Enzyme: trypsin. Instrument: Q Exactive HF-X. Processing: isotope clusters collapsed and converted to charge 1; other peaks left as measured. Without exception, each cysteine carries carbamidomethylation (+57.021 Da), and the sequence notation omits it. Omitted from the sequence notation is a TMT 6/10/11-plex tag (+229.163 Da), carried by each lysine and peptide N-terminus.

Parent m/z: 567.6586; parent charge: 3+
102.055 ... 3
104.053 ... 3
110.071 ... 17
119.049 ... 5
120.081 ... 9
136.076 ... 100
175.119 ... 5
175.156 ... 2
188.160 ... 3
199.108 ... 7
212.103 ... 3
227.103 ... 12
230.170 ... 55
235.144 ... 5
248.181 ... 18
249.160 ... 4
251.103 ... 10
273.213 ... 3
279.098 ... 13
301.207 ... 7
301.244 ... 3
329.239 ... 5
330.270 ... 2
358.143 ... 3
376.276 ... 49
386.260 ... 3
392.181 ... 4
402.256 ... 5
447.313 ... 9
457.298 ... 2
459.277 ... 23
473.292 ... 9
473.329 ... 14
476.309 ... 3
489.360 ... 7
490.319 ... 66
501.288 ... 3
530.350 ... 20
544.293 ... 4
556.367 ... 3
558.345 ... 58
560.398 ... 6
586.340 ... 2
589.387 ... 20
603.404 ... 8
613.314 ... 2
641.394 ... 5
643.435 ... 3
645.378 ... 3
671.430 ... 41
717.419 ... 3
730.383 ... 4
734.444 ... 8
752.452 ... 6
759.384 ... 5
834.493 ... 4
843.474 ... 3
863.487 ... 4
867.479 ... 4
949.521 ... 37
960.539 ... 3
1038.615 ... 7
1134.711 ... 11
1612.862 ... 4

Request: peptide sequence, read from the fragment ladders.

With a charge of 3+, the precursor at m/z 567.6586 amounts to 1699.954 Da as a neutral molecule.

y ladder as read from the C-terminus, with water plus a proton (19.018) as the base:
y1 376.276: +357.258 = K(+229.16)
y2 490.319: +114.043 = N
y3 589.387: +99.068 = V
y4 752.452: +163.065 = Y
y5 867.479: +115.027 = D
From: last y ion; to: whole peptide (MH+); difference: 833.48 = a gap, left open

The b ladder begins at 1.007 (a proton) and is read from the N-terminus:
b1 301.207: +300.200 = A with the terminal +229.16
b2 402.256: +101.049 = T
b3 459.277: +57.021 = G
b4 558.345: +99.068 = V
b5 671.430: +113.085 = L/I
b6 834.493: +163.063 = Y
b7 949.521: +115.028 = D

Match = ATGVLYDYVNK, mass (calc.) = 1699.955 Da. Caveat: nothing in these steps tells L from I.

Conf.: 99%
Explained peaks: Y immonium 136.076, y2 490.319, b4 558.345, cleaved tag 230.170, y1 376.276, b5 671.430, b7 949.521, b3 459.277, y3 589.387, a4 530.350, int(YD) 279.098, int(YD-CO) 251.103, y2-NH3 473.292, y4-H2O 734.444, b1 301.207, y4 752.452, b2 402.256, y5 867.479, b6 834.493, int(LYD) 392.181, a5 643.435, a1 273.213